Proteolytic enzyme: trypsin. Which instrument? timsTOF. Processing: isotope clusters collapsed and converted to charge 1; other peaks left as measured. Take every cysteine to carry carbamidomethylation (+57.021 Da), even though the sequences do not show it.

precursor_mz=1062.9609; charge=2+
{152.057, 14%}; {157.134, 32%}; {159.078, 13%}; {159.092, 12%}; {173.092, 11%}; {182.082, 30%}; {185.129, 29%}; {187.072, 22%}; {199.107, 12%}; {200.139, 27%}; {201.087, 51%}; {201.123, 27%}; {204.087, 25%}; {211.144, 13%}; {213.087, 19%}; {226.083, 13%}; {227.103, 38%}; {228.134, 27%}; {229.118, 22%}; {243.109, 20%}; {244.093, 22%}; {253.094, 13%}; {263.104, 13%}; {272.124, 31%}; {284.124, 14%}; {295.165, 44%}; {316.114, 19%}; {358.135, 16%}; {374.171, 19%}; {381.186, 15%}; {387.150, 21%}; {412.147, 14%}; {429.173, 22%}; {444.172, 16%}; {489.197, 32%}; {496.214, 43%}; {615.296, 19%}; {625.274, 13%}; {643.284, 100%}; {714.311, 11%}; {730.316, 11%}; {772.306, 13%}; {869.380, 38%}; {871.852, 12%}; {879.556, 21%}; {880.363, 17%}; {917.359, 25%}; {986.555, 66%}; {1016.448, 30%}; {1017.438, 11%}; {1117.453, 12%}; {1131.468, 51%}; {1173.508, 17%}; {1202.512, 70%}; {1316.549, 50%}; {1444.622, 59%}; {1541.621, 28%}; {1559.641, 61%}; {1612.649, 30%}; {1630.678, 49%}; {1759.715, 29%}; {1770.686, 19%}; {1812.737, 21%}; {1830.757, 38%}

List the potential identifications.
1. GSVHDFPEFDANQDAEALY 99%

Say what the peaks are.
643.284 is b6; 1202.512 is b11; 1559.641 is b14; 1444.622 is b13; 201.087 is internal AE; 1131.468 is b10; 1316.549 is b12; 1630.678 is b15; 295.165 is y2; 496.214 is b5; 227.103 is internal PE; 1830.757 is b17; 869.380 is b8; 157.134 is internal AL-CO; 489.197 is internal DFPE; 272.124 is internal AEA; 1016.448 is b9; 182.082 is y1; 1759.715 is b16; 185.129 is internal AL; 1541.621 is b14-H2O; 187.072 is internal DA; 429.173 is internal DANQ; 244.093 is internal QD; 387.150 is internal DAEA; 1812.737 is b17-H2O; 243.109 is internal NQ; 316.114 is internal DAE; 374.171 is internal FPE; 880.363 is b16++; 358.135 is internal NQD; 444.172 is internal QDAE; 381.186 is b4; 263.104 is internal DF; 159.078 is internal DA-CO; 625.274 is b6-H2O; 253.094 is internal HD; 199.107 is internal PE-CO; 871.852 is b16-NH3++; 173.092 is internal AE-CO

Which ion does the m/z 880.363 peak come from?
m/z 880.363 is assigned as b16++, that is, the first 16 residues (GSVHDFPEFDANQDAE), charge 2+.

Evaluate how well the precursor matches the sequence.
Error in ppm: 0.0 (calculated m/z 1062.9609).